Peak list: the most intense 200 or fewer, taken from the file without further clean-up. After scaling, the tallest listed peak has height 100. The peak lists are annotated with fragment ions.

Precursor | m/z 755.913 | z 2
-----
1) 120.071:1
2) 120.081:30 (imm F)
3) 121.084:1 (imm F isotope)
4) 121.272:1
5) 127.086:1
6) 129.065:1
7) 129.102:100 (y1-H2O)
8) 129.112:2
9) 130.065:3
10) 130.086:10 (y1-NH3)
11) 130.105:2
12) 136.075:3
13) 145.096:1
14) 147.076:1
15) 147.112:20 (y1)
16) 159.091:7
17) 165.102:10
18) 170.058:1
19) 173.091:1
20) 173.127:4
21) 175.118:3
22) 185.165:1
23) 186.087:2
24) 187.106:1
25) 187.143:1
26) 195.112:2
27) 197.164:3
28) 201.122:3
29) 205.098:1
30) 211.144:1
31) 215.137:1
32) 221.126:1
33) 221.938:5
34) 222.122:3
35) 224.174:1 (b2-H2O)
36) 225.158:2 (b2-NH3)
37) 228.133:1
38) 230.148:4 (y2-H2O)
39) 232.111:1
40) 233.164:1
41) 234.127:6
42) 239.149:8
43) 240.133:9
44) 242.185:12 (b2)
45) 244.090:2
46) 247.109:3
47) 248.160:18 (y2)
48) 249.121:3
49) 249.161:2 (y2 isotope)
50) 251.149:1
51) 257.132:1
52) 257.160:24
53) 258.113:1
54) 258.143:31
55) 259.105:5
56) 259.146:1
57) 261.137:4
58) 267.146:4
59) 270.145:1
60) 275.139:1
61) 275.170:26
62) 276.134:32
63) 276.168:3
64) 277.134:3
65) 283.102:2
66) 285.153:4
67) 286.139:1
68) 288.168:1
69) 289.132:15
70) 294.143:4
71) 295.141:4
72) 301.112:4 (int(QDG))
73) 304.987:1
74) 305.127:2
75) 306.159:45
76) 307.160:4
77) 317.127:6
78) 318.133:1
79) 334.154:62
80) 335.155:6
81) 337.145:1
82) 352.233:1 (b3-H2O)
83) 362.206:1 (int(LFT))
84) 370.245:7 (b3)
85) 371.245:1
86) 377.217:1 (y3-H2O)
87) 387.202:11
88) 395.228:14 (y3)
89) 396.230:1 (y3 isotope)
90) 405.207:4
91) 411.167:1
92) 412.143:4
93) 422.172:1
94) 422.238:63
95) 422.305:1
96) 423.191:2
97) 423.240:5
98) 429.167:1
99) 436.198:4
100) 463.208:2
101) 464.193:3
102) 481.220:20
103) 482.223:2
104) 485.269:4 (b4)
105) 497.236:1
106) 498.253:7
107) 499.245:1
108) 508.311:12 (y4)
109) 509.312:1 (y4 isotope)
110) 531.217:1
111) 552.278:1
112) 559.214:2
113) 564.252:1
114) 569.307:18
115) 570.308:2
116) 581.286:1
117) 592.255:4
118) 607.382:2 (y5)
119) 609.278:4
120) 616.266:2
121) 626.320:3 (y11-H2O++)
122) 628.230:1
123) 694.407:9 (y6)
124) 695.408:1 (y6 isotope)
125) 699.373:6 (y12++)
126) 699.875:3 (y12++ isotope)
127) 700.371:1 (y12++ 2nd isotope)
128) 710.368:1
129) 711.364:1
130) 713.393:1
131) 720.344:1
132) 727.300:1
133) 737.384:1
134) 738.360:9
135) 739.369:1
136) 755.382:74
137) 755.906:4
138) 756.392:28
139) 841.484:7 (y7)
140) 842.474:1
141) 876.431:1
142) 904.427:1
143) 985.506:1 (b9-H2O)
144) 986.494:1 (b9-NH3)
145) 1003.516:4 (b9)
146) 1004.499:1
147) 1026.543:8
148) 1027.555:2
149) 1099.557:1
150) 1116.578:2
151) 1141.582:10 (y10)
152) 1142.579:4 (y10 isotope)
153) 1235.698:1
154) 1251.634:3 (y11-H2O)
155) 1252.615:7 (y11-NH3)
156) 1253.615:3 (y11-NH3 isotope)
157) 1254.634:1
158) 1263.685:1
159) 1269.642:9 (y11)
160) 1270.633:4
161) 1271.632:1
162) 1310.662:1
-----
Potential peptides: {"LKQDGQFSVLFTK": "secure"}
Formula: C70H111N17O20; Theoretical neutral mass: 1509.8191 Da; Bonds covered: 11 of 12; Source protein: Alpha-2-HS-glycoprotein (AHSG, P12763); Neutral mass: 1509.811 Da; Peptide ends: one end was not made by the enzyme; Order not shown by the fragments: G5-Q6

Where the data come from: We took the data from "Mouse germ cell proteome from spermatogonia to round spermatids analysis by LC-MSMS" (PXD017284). Sample origin: Mus musculus. Experimental condition: material: male germ cells; fraction: fraction 5. Proteolytic enzyme: trypsin. Precursors were fragmented using HCD; instrument: Q Exactive HF.